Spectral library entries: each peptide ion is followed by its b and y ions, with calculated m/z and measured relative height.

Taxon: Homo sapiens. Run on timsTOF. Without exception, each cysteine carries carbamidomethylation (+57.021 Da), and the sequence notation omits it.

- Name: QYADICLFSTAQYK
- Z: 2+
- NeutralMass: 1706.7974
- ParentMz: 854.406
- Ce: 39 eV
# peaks
292.129,52 <b2+>
310.176,54 <y2+>
363.166,38 <b3+>
438.235,42 <y3+>
478.193,95 <b4+>
509.272,79 <y4+>
591.277,65 <b5+>
610.320,54 <y5+>
697.352,85 <y6+>
751.308,49 <b6+>
844.420,100 <y7+>
864.392,33 <b7+>
957.504,57 <y8+>
1117.535,38 <y9+>
1230.619,23 <y10+>
1345.646,14 <y11+>
1398.636,20 <b12+>
1416.683,36 <y12+>
1561.699,33 <b13+>

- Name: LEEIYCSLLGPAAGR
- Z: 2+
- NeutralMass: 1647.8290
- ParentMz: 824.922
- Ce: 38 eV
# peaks
243.134,54 <b2+>
303.178,26 <y3+>
372.177,40 <b3+>
471.267,26 <y5+>
485.261,21 <b4+>
528.289,65 <y6+>
641.373,100 <y7+>
648.324,32 <b5+>
754.457,26 <y8+>
808.355,15 <b6+>
841.489,17 <y9+>
1001.520,54 <y10+>
1008.471,24 <b8+>
1121.555,27 <b9+>
1164.583,20 <y11+>
1178.576,19 <b10+>
1277.667,26 <y12+>

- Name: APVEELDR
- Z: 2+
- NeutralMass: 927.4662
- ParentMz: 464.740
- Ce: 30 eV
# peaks
268.166,36 <b3+>
397.208,25 <b4+>
532.273,36 <y4+>
639.335,41 <b6+>
661.315,100 <y5+>
754.362,36 <b7+>
857.436,25 <y7+>